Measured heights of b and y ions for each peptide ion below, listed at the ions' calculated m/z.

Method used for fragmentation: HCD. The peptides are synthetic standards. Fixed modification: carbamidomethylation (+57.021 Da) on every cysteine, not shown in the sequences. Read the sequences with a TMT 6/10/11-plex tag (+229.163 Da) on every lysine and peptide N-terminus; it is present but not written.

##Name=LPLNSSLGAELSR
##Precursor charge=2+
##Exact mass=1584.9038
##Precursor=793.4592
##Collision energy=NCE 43
175.12 : 42 y1
262.15 : 10 y2
343.25 : 100 b1
375.24 : 28 y3
440.31 : 6 b2
504.28 : 4 y4
553.39 : 10 b3
575.31 : 4 y5
632.34 : 13 y6
667.43 : 11 b4
745.42 : 8 y7
832.45 : 14 y8
841.50 : 16 b6
919.48 : 14 y9
1011.60 : 5 b8
1033.53 : 21 y10
1146.61 : 12 y11
1211.68 : 5 b10
1243.66 : 78 y12
END

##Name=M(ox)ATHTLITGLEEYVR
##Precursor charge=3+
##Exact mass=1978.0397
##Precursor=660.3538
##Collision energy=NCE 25
175.12 : 8 y1
274.19 : 18 y2
343.68 : 21 b4(2+)
394.20 : 84 b5(2+)
437.25 : 11 y3
448.24 : 1 b2
450.74 : 87 b6(2+)
483.75 : 2 y8(2+)
507.29 : 59 b7(2+)
540.29 : 4 y9(2+)
549.29 : 19 b3
557.81 : 23 b8(2+)
566.29 : 9 y4
586.32 : 18 b9(2+)
642.86 : 8 b10(2+)
647.36 : 2 y11(2+)
686.35 : 11 b4
695.34 : 20 y5
707.38 : 7 b11(2+)
715.89 : 2 y12(2+)
771.91 : 7 b12(2+)
787.40 : 4 b5
808.42 : 13 y6
865.44 : 56 y7
900.48 : 3 b6
902.97 : 2 b14(2+)
966.49 : 100 y8
1013.57 : 2 b7
1079.57 : 51 y9
1192.66 : 18 y10
1293.70 : 7 y11
END

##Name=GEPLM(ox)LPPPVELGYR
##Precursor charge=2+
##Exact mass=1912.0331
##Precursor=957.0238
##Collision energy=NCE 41
175.12 : 14 y1
287.19 : 20 b1
338.18 : 2 y2
395.20 : 4 y3
416.23 : 62 b2
417.23 : 3 y7(2+)
508.29 : 25 y4
513.29 : 14 b3
626.37 : 42 b4
637.33 : 3 y5
773.41 : 23 b5
833.45 : 12 y7
886.49 : 7 b6
930.50 : 22 y8
1027.56 : 100 y9
1140.64 : 17 y10
END

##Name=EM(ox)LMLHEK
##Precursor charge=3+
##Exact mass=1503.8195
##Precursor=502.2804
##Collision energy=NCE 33
321.69 : 84 y3(2+)
359.21 : 4 b1
376.28 : 45 y1
378.23 : 11 y4(2+)
443.75 : 3 y5(2+)
500.30 : 2 y6(2+)
500.76 : 8 b6(2+)
505.32 : 100 y2
506.25 : 13 b2
565.28 : 4 b7(2+)
573.81 : 1 y7(2+)
619.33 : 32 b3
642.38 : 48 y3
750.37 : 27 b4
755.46 : 10 y4
863.46 : 20 b5
886.50 : 1 y5
END